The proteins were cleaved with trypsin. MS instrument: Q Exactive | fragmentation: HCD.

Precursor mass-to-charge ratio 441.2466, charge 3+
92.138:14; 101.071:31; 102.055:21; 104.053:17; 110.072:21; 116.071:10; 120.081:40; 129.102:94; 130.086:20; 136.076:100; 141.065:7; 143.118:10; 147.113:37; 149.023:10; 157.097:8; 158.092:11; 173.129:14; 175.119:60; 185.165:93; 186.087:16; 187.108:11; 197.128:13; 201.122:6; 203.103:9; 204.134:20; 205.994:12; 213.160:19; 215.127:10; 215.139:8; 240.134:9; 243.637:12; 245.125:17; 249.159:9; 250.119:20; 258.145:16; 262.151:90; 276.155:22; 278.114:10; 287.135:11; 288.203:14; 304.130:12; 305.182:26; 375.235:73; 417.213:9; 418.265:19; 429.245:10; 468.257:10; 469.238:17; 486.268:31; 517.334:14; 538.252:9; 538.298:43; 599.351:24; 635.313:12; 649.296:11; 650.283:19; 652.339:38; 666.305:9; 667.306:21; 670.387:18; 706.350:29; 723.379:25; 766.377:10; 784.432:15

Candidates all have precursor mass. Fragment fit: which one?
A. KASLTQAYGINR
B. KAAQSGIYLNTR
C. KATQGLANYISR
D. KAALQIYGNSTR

Candidate C: KATQGLANYISR. b and y ions matched: 1 for A, 3 for B, 13 for C and 1 for D.

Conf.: secure, 99%
Peak identities:
ion	m/z
imm Q	101.071
imm Y	136.076
y1-NH3	158.092
int IS-CO	173.129
y1	175.119
int QG	186.087
int IS	201.122
b4++	215.127
b5++	243.637
y2-NH3	245.125
int NY-CO	250.119
y2	262.151
int NY	278.114
int TQG	287.135
y3	375.235
b4	429.245
b5-H2O	468.257
b5-NH3	469.238
b5	486.268
y4	538.298
b6	599.351
y5-NH3	635.313
y5	652.339
b7	670.387
y6-NH3	706.350
y6	723.379
b8	784.432